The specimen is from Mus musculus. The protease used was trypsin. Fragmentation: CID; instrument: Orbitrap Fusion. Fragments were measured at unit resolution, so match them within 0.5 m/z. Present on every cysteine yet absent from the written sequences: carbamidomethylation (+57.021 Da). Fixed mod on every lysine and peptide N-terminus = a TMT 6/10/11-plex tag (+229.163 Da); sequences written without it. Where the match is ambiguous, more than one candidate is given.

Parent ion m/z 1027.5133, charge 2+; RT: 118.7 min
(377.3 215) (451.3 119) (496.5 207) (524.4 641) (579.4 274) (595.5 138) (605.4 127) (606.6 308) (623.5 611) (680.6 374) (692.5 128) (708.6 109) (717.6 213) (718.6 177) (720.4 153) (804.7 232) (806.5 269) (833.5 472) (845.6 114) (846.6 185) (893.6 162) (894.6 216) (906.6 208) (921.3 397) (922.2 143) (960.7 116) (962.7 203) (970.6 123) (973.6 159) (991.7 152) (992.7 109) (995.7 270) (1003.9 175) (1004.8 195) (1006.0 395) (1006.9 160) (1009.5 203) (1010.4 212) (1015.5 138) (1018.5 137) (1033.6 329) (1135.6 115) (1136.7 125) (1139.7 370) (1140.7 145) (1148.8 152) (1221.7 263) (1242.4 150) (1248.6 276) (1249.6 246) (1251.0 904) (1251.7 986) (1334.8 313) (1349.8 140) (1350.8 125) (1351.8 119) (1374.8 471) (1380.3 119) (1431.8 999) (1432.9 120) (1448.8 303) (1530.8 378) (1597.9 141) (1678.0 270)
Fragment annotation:
* 606.6 = y5
* 720.4 = y6 +N
* 833.5 = y7 +I
* 962.7 = y8 +E
* 1033.6 = y9 +A
* 1374.8 = y12 +PED
* 1431.8 = y13 +G
* 1530.8 = y14 +V
* 1678.0 = y15 +F
* 377.3 = b1 +F
* 524.4 = b2 +F
* 623.5 = b3 +V
* 680.6 = b4 +G
* 906.6 = b6 +PE
* 1221.7 = b9 +DAE
* 1334.8 = b10 +I
* 1448.8 = b11 +N
* 605.4 = b3-H2O
* 496.5 = a2
* 595.5 = a3
* 1018.5 = precursor-H2O^2
* 1432.9 = y13 iso1
Candidate sequences:
#1 FFVGPEDAEINPGNYR (near certain, 99%)
Monoisotopic mass: 2053.0108 Da | Error: +0.6 ppm | Intensity explained: 44% | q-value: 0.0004 | From protein: Inositol hexakisphosphate and diphosphoinositol-pentakisphosphate kinase 2 (Ppip5k2, Q6ZQB6) | Order taken from the database: P5-E6, P12-R16